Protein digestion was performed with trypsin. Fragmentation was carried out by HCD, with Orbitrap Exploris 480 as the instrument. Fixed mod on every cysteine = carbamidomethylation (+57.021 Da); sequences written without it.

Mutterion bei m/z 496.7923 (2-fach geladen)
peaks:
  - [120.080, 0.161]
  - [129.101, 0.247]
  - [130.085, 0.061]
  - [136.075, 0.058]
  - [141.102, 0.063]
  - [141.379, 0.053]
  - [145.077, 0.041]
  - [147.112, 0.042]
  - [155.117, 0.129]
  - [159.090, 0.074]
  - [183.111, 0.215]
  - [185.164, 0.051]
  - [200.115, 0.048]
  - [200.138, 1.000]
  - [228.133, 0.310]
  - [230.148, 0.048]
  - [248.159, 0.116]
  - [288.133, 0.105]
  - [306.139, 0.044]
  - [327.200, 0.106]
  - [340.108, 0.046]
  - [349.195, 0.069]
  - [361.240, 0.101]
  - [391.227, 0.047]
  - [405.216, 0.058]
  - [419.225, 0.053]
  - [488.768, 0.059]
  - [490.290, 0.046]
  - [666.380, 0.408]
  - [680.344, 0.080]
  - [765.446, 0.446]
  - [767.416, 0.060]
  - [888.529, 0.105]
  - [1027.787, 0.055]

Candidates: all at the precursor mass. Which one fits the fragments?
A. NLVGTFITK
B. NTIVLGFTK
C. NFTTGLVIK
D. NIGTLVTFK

Answer: A
Matched fragment ions of the b and y series: 7 for A, 2 for B, 1 for C and 3 for D.

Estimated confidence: very high, 99%
Fragment annotation: 147.112 is y1 +K, 248.159 is y2 +T, 361.240 is y3 +I, 666.380 is y6 +GTF, 765.446 is y7 +V, 228.133 is b2 +NL, 327.200 is b3 +V, 129.101 is y1-18, 130.085 is y1-17, 230.148 is y2-18, 200.138 is a2, 419.225 is internal GTFI, 120.080 is imm(F)